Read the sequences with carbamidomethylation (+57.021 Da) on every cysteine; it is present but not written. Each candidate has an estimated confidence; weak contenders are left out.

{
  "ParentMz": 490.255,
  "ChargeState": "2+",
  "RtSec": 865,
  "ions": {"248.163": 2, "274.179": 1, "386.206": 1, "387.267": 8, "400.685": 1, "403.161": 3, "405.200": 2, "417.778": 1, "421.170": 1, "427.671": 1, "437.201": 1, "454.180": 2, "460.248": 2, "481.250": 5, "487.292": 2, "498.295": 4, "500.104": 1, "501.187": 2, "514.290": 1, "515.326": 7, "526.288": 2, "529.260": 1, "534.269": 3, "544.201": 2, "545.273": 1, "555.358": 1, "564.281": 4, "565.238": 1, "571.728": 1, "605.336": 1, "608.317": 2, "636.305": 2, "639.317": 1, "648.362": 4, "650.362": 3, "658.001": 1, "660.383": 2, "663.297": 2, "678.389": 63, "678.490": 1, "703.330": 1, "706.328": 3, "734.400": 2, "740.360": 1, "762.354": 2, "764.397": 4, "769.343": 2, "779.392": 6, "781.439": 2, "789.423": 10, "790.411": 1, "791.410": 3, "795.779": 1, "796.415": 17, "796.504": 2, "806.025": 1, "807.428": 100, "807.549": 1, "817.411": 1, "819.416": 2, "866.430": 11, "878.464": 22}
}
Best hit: TAEYQIVR
Conf.: 99%
Modifications: none
Theoretical neutral mass: 978.5134 Da
Intensity explained: 66%
Protein match: Phenylalanine--tRNA ligase beta subunit (PDIGIT_LOCUS6074, A0A9W4UC95)
Residues: 435-442
Organism: Periconia digitata
Measured neutral mass: 978.495 Da
Stretches of unproven order: V7-R8
Labelled peaks: 387.267 = y3, 515.326 = y4, 678.389 = y5, 807.428 = y6, 878.464 = y7, 706.328 = b6, 498.295 = y4-17, 789.423 = y6-18, 790.411 = y6-17, 481.250 = parent-18(2+), 421.170 = internal EYQ

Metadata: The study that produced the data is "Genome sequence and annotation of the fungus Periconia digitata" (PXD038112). Sampled organism(s): Periconia digitata. Recorded for this sample: strain: Y3 (CNCM I-4278); material: mycelium. Proteins were subjected to digestion with trypsin. Source instrument: timsTOF Pro.